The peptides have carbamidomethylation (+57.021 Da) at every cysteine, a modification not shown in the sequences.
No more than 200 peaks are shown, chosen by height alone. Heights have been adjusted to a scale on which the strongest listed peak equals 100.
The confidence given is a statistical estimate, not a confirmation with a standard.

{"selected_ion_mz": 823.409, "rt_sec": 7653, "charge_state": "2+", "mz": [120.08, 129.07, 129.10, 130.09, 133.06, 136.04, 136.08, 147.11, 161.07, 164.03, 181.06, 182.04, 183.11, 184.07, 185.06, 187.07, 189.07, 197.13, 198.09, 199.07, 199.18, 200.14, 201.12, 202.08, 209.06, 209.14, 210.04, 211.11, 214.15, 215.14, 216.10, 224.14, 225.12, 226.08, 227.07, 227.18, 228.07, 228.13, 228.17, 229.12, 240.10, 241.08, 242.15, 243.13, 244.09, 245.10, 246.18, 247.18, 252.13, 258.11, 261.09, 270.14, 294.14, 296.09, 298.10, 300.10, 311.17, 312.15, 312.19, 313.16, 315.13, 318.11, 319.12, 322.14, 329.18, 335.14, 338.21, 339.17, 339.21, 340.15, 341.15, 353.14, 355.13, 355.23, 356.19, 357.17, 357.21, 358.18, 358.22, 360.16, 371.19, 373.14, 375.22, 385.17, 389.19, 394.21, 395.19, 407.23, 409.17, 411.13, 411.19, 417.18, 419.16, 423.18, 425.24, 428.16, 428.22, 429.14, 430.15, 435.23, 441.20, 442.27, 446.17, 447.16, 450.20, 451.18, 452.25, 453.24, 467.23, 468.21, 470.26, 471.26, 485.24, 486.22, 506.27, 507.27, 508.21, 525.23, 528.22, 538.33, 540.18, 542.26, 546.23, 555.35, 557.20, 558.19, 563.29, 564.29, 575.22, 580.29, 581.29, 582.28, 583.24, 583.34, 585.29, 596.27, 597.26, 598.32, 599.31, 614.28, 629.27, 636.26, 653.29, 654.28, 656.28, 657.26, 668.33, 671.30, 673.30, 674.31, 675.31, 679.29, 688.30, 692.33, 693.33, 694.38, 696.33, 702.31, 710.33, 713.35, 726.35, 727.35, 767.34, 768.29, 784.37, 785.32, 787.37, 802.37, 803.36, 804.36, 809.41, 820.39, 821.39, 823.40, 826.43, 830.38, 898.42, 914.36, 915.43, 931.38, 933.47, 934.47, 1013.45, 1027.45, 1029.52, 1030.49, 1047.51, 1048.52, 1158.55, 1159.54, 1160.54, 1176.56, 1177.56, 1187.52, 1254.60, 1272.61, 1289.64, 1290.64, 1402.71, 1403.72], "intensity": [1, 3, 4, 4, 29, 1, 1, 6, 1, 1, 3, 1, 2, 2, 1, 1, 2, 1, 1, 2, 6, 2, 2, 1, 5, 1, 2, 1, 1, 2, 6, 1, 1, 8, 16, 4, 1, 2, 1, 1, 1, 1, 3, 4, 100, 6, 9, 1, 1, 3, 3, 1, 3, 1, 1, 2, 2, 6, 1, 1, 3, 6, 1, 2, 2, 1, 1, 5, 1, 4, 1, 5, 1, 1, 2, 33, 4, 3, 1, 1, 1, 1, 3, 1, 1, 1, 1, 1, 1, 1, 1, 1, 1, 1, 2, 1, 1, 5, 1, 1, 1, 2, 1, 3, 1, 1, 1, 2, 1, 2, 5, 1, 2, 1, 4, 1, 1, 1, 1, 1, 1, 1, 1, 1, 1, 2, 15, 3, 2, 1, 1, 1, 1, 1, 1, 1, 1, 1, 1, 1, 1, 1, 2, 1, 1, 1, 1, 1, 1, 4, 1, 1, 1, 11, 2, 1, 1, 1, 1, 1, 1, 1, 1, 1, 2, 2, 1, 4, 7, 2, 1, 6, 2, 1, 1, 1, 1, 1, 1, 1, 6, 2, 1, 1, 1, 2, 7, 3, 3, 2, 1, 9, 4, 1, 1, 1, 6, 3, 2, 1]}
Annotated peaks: 129.10 (y1-H2O), 130.09 (y1-NH3), 147.11 (y1), 161.07 (internal-GM-CO), 187.07 (internal-EG), 189.07 (internal-GM), 199.18 (internal-LL-CO), 200.14 (internal-NL-CO), 201.12 (internal-EV-CO), 211.11 (internal-EV-H2O), 214.15 (internal-QL-CO), 215.14 (internal-LE-CO), 216.10 (a2), 225.12 (internal-LE-H2O), 226.08 (b2-H2O), 227.07 (b2-NH3), 227.18 (internal-LL), 228.07 (b2-NH3 M+1), 228.13 (internal-NL), 228.17 (y2-H2O), 229.12 (internal-EV), 240.10 (internal-QE-H2O), 242.15 (internal-QL), 243.13 (internal-LE), 244.09 (b2), 245.10 (b2 M+1), 246.18 (y2), 247.18 (y2 M+1), 258.11 (internal-QE), 261.09 (internal-ME), 300.10 (internal-EGM-H2O), 315.13 (internal-QEG), 318.11 (internal-EGM), 319.12 (internal-EGM M+1), 329.18 (a3), 339.17 (b3-H2O), 340.15 (b3-NH3), 341.15 (b3-NH3 M+1), 355.23 (internal-QLL), 357.17 (b3), 357.21 (y3-H2O), 358.18 (b3 M+1), 360.16 (internal-MEV), 371.19 (internal-LQE), 375.22 (y3), 417.18 (internal-GMEV), 442.27 (a4), 446.17 (internal-QEGM), 447.16 (internal-EGME), 452.25 (b4-H2O), 453.24 (b4-NH3), 470.26 (b4), 485.24 (internal-ENLQ), 506.27 (y4), 507.27 (y4 M+1), 563.29 (y5), 564.29 (y5 M+1), 581.29 (b5-H2O), 582.28 (b5-NH3), 599.31 (b5), 692.33 (y6), 693.33 (y6 M+1), 696.33 (b6-NH3), 713.35 (b6), 803.36 (y7-NH3), 804.36 (y7-NH3 M+1), 809.41 (b7-NH3), 820.39 (y7), 821.39 (y7 M+1), 826.43 (b7), 933.47 (y8), 934.47 (y8 M+1), 1030.49 (y9-NH3), 1047.51 (y9), 1048.52 (y9 M+1), 1158.55 (y10-H2O), 1176.56 (y10), 1177.56 (y10 M+1), 1272.61 (y11-NH3), 1289.64 (y11), 1290.64 (y11 M+1), 1402.71 (y12), 1403.72 (y12 M+1)
Top hit: DQLLENLQEGMEVK (firm, 99%)
Modified residues: none | Matched intensity: 71% | Backbone bonds with an ion: 12 of 13 | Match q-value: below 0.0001 | Source protein: 30S ribosomal protein S1 (rpsA, B4ET27) | Species: Proteus mirabilis | Observed mass: 1644.803 Da

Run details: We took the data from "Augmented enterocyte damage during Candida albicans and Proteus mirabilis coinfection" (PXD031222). The study's record names Candida albicans and Proteus mirabilis HI4320. The sample: strain: HI4320; medium: KBM cell culture medium; treatment: none (unconditioned medium); time: 5 h. The proteins were cleaved with trypsin. MS instrument: Q Exactive HF.